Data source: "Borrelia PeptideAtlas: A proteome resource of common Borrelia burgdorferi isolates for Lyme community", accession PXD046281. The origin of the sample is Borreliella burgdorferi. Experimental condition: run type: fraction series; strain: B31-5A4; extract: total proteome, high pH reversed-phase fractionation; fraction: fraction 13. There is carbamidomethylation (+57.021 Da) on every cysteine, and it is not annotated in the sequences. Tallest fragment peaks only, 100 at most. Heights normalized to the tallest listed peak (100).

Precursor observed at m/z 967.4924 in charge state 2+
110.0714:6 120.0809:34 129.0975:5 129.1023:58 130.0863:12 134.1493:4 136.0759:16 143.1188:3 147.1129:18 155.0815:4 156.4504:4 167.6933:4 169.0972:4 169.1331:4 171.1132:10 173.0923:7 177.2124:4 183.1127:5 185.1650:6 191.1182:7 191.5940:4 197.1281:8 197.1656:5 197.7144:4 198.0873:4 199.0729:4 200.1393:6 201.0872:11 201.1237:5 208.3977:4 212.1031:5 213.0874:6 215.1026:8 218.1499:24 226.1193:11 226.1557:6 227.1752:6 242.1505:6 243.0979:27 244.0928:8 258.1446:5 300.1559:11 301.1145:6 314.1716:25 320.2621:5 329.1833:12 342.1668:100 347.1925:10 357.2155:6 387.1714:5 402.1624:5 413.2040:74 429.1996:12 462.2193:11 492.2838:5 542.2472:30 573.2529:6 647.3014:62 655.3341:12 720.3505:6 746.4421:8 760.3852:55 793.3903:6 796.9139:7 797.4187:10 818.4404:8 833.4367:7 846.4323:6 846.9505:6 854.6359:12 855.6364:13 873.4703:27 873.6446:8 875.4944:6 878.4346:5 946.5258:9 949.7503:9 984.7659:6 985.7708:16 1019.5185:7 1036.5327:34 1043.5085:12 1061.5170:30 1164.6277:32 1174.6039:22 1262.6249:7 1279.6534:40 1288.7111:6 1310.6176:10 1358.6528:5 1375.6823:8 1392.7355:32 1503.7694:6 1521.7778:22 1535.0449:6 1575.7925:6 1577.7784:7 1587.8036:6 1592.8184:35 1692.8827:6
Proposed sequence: unknown
Precursor neutral mass: 1932.970 Da